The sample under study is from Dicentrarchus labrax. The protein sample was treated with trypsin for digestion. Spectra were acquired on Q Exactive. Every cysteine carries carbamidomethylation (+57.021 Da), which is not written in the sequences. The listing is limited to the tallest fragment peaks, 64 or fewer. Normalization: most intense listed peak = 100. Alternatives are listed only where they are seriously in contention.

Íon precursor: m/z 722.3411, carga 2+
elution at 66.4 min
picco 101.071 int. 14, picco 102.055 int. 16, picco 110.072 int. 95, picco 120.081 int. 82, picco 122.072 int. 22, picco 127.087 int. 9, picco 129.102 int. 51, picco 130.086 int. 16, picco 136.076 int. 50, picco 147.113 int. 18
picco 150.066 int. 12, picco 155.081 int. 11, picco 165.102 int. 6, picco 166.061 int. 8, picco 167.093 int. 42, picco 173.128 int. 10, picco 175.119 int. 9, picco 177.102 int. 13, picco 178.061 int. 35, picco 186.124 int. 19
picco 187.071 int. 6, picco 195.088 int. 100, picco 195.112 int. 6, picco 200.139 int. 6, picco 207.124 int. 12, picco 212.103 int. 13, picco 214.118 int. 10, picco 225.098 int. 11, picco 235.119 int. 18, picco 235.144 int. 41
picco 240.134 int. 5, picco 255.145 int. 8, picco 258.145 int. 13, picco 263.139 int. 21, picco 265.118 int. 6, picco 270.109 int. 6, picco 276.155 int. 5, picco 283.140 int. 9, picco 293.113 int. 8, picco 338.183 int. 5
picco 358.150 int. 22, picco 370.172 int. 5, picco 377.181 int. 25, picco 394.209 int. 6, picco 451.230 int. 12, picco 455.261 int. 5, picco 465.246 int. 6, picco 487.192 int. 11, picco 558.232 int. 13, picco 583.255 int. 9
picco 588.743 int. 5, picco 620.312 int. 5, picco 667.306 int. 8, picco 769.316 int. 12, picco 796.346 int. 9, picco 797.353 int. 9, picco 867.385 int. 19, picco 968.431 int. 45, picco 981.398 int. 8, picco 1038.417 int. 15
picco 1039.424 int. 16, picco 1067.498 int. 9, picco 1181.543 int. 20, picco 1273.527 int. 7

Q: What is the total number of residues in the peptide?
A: A total of 12 residues.

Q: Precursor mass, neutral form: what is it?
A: The calculation (m/z − 1.00728) × 2 returns 1442.668 Da.

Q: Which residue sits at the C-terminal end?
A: Arginine (R).

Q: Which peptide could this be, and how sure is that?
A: YVNVTAETDFER - 99%

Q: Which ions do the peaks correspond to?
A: 120.081 -> imm(F), 136.076 -> imm(Y), 968.431 -> y_8, 235.144 -> a_2, 377.181 -> b_3, 263.139 -> b_2, 1181.543 -> y_10, 867.385 -> y_7, 102.055 -> imm(E), 451.230 -> y_3, 797.353 -> y_6 isotope, 796.346 -> y_6, 1067.498 -> y_9, 175.119 -> y_1, 667.306 -> y_5

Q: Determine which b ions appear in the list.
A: b2 and b3.

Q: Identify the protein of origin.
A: ATP-citrate synthase (A0A8C4HXR0), residues 31 to 42 (shared; other genes: 4).

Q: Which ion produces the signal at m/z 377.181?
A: Peak at m/z 377.181, assigned b_3: the first 3 residues (YVN), charge 1+.

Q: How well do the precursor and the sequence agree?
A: -0.1 ppm, based on a calculated m/z of 722.3412.